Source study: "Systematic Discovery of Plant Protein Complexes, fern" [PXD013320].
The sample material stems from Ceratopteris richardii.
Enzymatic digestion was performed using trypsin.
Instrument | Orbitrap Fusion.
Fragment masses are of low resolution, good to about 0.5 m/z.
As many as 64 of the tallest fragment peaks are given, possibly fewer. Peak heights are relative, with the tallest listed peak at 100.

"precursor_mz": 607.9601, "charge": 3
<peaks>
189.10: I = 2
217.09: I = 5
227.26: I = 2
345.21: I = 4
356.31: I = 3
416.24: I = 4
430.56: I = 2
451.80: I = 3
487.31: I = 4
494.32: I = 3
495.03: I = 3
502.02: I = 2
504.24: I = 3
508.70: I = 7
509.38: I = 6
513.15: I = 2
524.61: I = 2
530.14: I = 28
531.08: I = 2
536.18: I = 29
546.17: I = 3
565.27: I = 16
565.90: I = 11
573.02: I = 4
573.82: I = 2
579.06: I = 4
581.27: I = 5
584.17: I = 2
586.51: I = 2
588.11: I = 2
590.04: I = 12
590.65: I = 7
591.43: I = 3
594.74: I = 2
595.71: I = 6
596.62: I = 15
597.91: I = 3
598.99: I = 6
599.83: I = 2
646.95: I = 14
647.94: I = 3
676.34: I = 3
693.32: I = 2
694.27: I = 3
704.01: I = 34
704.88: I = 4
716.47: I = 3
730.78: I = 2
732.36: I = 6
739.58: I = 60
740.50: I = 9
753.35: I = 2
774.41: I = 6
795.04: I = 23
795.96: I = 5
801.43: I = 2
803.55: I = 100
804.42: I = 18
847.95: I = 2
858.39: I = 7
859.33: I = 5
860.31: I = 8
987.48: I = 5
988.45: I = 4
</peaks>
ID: SEQANYLNWAVHSFR - almost certain
Mods: none | Share of listed intensity explained: 55% | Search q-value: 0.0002 | Organism: Ceratopteris richardii | Precursor neutral mass: 1820.858 Da | Residues whose order the peaks leave open: S1-E2, L7-W9, A10-V11, H12-R15
What each peak is:
<peaks>
189.10: I = 2 = a2
217.09: I = 5 = b2
227.26: I = 2 = ?
345.21: I = 4 = b3
356.31: I = 3 = ?
416.24: I = 4 = b4
430.56: I = 2 = ?
451.80: I = 3 = ?
487.31: I = 4 = ?
494.32: I = 3 = ?
495.03: I = 3 = ?
502.02: I = 2 = ?
504.24: I = 3 = ?
508.70: I = 7 = ?
509.38: I = 6 = ?
513.15: I = 2 = ?
524.61: I = 2 = ?
530.14: I = 28 = b5
531.08: I = 2 = b5 13C
536.18: I = 29 = y13^3+
546.17: I = 3 = y4
565.27: I = 16 = y9^2+
565.90: I = 11 = ?
573.02: I = 4 = ?
573.82: I = 2 = ?
579.06: I = 4 = ?
581.27: I = 5 = ?
584.17: I = 2 = ?
586.51: I = 2 = ?
588.11: I = 2 = ?
590.04: I = 12 = ?
590.65: I = 7 = ?
591.43: I = 3 = ?
594.74: I = 2 = ?
595.71: I = 6 = ?
596.62: I = 15 = ?
597.91: I = 3 = ?
598.99: I = 6 = ?
599.83: I = 2 = ?
646.95: I = 14 = y10^2+
647.94: I = 3 = ?
676.34: I = 3 = ?
693.32: I = 2 = b6
694.27: I = 3 = ?
704.01: I = 34 = y11^2+
704.88: I = 4 = ?
716.47: I = 3 = y6
730.78: I = 2 = ?
732.36: I = 6 = ?
739.58: I = 60 = y12^2+
740.50: I = 9 = ?
753.35: I = 2 = ?
774.41: I = 6 = ?
795.04: I = 23 = ?
795.96: I = 5 = ?
801.43: I = 2 = ?
803.55: I = 100 = y13^2+
804.42: I = 18 = ?
847.95: I = 2 = ?
858.39: I = 7 = ?
859.33: I = 5 = ?
860.31: I = 8 = ?
987.48: I = 5 = ?
988.45: I = 4 = ?
</peaks>